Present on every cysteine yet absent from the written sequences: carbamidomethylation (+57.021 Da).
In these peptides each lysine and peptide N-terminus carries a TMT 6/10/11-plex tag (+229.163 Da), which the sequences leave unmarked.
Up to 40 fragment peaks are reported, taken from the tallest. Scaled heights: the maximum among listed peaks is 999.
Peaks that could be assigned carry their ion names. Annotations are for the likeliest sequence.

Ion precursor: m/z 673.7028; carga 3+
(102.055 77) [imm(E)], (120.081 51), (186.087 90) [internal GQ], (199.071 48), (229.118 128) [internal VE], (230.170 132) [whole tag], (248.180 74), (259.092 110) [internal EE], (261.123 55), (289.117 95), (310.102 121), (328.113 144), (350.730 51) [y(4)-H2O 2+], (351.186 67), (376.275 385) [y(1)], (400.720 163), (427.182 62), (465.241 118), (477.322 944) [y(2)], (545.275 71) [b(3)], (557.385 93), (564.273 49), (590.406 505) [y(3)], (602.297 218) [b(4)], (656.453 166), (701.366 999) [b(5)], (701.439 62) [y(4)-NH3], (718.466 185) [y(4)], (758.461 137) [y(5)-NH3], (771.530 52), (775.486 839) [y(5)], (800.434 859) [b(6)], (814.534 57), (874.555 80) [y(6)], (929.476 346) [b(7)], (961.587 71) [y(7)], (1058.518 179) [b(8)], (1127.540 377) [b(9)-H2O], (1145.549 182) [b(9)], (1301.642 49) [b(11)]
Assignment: DAEGVVEESVGQLTK
Match confidence: 99%
Share of listed intensity explained: 83%; Bond coverage: 12 of 14; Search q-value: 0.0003; Measured neutral mass: 2018.087 Da; Residues whose order the peaks leave open: D1-E3

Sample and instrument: Biological source: Thermochaetoides thermophila. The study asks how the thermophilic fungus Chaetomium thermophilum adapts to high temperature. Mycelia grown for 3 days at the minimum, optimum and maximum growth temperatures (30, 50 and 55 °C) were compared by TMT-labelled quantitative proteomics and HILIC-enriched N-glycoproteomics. Recorded for this sample: strain: CGMCC 3.17990; material: mycelium; medium: CCM medium; time: 3 days growth; temperature: 30, 50 and 55 °C mixed in one TMT set; fraction: 7. Protease: trypsin. The instrument was Q Exactive Plus, and the fragmentation method was HCD.